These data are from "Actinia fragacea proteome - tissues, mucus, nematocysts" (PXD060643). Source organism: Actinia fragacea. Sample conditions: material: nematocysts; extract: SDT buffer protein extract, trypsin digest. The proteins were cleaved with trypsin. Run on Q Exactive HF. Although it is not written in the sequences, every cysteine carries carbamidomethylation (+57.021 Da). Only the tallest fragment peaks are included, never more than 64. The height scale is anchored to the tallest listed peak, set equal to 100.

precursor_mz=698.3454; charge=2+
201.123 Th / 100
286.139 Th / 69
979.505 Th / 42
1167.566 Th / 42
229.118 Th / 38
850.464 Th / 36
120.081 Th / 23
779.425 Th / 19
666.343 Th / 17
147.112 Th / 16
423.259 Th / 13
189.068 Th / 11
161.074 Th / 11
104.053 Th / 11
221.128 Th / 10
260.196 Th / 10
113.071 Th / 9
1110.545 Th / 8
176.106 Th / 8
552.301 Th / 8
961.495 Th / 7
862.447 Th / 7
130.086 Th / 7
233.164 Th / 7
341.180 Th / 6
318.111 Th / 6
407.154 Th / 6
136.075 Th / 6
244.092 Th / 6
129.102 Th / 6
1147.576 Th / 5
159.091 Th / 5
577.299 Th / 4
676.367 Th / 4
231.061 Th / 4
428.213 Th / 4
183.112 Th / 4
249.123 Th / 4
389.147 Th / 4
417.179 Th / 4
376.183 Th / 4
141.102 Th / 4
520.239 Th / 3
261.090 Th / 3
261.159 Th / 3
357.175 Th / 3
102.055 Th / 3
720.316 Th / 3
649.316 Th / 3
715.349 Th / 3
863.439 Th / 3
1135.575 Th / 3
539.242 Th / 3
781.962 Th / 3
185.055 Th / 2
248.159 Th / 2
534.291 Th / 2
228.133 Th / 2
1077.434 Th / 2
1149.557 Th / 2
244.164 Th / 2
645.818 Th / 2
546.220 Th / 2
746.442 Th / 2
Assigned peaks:
- 147.112: y1 +K
- 260.196: y2 +L
- 423.259: y3 +Y
- 552.301: y4 +E
- 666.343: y5 +N
- 779.425: y6 +L
- 850.464: y7 +A
- 979.505: y8 +E
- 1110.545: y9 +M
- 1167.566: y10 +G
- 229.118: b2 +DL
- 286.139: b3 +G
- 417.179: b4 +M
- 546.220: b5 +E
- 129.102: y1-H2O
- 130.086: y1-NH3
- 534.291: y4-H2O
- 649.316: y5-NH3
- 961.495: y8-H2O
- 1149.557: y10-H2O
- 201.123: a2
- 161.074: internal GM-CO
- 189.068: internal GM
- 228.133: internal LN
- 244.092: internal NE
- 261.090: internal ME
- 318.111: internal GME
- 357.175: internal LNE
- 389.147: internal GMEA
- 407.154: internal NEY
- 428.213: internal EALN
- 520.239: internal LNEY
- 102.055: immonium E
- 104.053: immonium M
- 136.075: immonium Y
ID: DLGMEALNEYLK (confident)
Modified residues: none | Molecular formula: C61H98N14O21S | Share of listed intensity explained: 79% | Bond coverage: 10 of 11 | Source protein: 10-formyltetrahydrofolate dehydrogenase (LOC116305890, A0A6P8IXC6)